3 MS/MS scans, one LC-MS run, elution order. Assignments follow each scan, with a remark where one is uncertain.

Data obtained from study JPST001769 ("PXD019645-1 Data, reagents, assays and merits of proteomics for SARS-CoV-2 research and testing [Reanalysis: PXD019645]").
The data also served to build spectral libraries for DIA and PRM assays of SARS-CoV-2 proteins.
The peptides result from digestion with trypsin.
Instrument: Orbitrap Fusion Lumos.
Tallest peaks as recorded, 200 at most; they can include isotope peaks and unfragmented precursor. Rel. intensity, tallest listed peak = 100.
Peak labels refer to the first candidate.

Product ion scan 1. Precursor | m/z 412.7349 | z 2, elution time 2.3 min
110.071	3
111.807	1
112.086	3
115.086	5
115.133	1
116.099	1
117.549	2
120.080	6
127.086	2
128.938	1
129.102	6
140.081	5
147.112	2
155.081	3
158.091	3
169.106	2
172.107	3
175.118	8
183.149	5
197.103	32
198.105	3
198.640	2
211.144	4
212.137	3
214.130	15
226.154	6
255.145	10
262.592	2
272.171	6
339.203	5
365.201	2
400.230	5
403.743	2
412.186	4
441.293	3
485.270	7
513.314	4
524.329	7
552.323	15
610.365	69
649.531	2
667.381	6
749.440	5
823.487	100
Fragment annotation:
112.086,imm. R-NH3
158.091,y1-NH3
175.118,y1
255.145,y2-NH3
272.171,y2
339.203,internal PLQ
400.230,y3
513.314,y4
610.365,y5
Putative IDs: {"DVPLQPR": "90%"}

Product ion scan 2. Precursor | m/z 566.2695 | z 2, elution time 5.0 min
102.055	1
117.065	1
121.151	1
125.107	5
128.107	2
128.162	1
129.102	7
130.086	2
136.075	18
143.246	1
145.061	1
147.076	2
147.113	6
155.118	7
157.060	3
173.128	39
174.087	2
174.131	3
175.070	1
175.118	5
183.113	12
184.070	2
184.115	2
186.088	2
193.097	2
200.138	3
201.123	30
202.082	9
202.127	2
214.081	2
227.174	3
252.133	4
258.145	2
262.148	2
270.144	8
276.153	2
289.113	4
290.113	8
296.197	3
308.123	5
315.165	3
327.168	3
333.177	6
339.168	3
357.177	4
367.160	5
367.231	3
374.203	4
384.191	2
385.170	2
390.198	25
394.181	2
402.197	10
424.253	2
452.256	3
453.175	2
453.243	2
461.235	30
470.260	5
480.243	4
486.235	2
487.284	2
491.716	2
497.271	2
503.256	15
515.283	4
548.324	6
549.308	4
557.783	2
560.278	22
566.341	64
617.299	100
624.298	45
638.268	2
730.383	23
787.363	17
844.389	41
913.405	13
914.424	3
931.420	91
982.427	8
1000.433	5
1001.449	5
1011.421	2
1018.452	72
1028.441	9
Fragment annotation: no ion series assigned
Putative IDs: unassigned

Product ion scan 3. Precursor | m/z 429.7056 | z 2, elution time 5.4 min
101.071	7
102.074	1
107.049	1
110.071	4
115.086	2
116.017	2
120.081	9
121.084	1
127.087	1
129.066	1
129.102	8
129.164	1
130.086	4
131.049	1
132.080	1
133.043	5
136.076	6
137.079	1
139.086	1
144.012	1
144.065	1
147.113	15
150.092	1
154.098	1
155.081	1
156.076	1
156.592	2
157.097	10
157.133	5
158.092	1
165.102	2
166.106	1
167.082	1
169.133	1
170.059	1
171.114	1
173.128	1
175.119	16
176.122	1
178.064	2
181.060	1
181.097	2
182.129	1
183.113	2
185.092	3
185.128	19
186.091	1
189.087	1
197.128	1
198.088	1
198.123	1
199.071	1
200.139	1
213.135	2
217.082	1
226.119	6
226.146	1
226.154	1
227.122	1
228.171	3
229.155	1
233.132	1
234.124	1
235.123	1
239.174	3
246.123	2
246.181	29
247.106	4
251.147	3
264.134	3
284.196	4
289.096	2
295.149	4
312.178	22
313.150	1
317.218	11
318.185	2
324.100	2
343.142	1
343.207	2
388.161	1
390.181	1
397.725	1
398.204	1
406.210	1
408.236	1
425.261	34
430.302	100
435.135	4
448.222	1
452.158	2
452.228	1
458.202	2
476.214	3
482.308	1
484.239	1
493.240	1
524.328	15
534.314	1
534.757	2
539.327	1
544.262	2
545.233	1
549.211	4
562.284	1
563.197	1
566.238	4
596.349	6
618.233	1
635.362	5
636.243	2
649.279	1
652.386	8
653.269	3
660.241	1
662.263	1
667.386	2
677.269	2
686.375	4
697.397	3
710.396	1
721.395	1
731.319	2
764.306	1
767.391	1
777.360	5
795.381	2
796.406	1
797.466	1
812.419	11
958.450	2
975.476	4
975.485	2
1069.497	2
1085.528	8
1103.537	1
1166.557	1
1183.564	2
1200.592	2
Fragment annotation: no ion series assigned
Putative IDs: unidentified